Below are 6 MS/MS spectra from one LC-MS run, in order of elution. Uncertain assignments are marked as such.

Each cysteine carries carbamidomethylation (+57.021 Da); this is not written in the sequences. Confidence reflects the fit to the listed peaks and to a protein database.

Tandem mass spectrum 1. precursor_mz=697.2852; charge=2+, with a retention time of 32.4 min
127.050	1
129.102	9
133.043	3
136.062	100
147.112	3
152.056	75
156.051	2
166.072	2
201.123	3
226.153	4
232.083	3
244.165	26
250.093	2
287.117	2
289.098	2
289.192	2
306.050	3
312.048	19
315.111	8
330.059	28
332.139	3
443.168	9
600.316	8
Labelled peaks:
ion	m/z
y1	147.112
y2	244.165
y5	600.316
b3	315.111
b4	443.168
y1-18	129.102
y2-18	226.153
a3	287.117
imm. C(cam)	133.043
ID: PGCQPSS(+79.97)PCVPK (65%) / PGCQPS(+79.97)SPCVPK (25%)
Species: Homo sapiens

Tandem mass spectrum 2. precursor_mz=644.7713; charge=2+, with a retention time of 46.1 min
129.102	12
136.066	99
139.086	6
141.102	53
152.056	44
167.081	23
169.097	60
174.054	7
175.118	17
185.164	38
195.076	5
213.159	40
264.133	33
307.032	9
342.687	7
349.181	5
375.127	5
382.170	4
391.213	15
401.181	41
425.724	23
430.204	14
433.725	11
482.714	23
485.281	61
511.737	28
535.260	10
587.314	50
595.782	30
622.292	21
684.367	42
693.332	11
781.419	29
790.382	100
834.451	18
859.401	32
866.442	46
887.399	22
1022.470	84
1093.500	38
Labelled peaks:
ion	m/z
y1	175.118
y3	349.181
y4	535.260
y5	622.292
y6	693.332
y7	790.382
b2	169.097
y8-98	859.401
y8-98(2+)	430.204
y9-98	1022.470
y9-98(2+)	511.737
y10-98	1093.500
b4-98	401.181
a2	141.102
precursor-98(2+)	595.782
ID: PAYS(+79.97)PASWSSR (99%)
Molecular formula: C54H78N15O20P; Matched intensity: 45%; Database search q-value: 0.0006; Species: Homo sapiens; Order not fixed by the main ion series: P1-A2, Y3-S4

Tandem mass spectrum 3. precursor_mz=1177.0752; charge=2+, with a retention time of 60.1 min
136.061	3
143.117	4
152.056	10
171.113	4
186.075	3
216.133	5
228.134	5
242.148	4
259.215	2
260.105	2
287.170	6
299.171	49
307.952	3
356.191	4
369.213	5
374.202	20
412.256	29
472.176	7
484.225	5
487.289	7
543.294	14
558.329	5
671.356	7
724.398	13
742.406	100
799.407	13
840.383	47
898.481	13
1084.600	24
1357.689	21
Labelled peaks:
ion	m/z
y4	472.176
y8	840.383
b2	171.113
b3	299.171
b4	412.256
b5	543.294
b6	671.356
b7	799.407
b8	898.481
y2-18	216.133
y3-18	287.170
y4-98	374.202
y5-98	487.289
y6-98	558.329
y8-98	742.406
y12-98	1084.600
y15-98	1357.689
a2	143.117
int(VQ)	228.134
int(QL)	242.148
int(MQ)	260.105
int(QQV)	356.191
int(LPSA)	369.213
ID: AVQLMQQVASN(+0.98)GATLPSALS(+79.97)ASK (90%)
Molecular formula: C96H166N27O37PS; Matched intensity: 91%; Species: Homo sapiens; Order not fixed by the main ion series: A1-V2, A9-L15, P16-L19, S20-K23

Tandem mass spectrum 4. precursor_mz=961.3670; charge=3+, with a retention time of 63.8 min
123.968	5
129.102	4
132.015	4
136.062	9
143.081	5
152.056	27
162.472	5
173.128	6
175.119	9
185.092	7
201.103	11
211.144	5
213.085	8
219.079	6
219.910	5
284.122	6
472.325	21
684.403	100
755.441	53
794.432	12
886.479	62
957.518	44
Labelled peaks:
ion	m/z
y1	175.119
y4	472.325
y6	684.403
y7	755.441
y8	886.479
y9	957.518
b2	219.079
int(PD-28)	185.092
int(PD)	213.085
int(APD)	284.122
ID: SMMGDDEDACS(+79.97)DTEATEAMAPDILAR (35%) / SMMGDDEDACSDTEAT(+79.97)EAMAPDILAR (20%) / SMMGDDEDACSDT(+79.97)EATEAMAPDILAR (20%) / S(+79.97)MMGDDEDACSDTEATEAMAPDILAR (10%)
Species: Homo sapiens

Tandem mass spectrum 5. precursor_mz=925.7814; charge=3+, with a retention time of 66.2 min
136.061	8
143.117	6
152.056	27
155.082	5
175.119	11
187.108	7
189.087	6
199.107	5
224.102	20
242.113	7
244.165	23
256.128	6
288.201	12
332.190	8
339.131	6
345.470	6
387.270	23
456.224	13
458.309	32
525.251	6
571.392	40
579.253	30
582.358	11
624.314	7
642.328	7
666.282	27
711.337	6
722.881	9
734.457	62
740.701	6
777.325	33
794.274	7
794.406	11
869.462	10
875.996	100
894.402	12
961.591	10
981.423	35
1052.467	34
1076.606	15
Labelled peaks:
ion	m/z
y2	244.165
y5	579.253
y6	666.282
y8	894.402
y9	981.423
y10	1052.467
y7-18	777.325
b8-18	794.406
a2	143.117
int(PGS-18)	224.102
int(PGS)	242.113
int(PTWA)	456.224
int(PTWASV)	642.328
ID: AVPTWASVQVVDDPGSLASVESPGT(+79.97)PK via the M+1 peak (60%)

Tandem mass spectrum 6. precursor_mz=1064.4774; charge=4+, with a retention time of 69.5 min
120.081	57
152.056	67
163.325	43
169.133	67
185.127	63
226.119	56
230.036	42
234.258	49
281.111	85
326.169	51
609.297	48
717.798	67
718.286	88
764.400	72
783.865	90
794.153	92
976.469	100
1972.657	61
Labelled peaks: none made
ID: none found

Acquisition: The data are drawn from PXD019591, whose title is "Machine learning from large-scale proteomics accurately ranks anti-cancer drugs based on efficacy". The sample comes from Homo sapiens. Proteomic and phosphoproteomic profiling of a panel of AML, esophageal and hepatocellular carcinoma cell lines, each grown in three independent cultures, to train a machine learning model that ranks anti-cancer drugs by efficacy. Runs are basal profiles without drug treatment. The sample was digested using trypsin. Spectra were acquired on Q Exactive Plus.